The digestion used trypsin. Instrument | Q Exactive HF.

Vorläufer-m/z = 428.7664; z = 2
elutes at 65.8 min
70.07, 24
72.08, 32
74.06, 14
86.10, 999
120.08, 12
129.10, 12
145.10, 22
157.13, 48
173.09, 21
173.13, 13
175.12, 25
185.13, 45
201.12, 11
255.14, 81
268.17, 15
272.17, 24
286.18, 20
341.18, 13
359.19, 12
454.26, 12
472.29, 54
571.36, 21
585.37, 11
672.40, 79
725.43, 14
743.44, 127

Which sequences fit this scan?
LSIASIPR
Match probability: 99%

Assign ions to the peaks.
  175.12 y1
  272.17 y2
  472.29 y4
  743.44 y7
  201.12 b2
  255.14 y2-NH3
  725.43 y7-H2O
  454.26 b5-H2O
  173.13 a2
  157.13 int. IA-CO
  185.13 int. IA
  359.19 int. SIAS
  70.07 P immonium
  86.10 L/I immonium

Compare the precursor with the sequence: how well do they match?
Theoretical m/z 428.7662; mass error +0.5 ppm.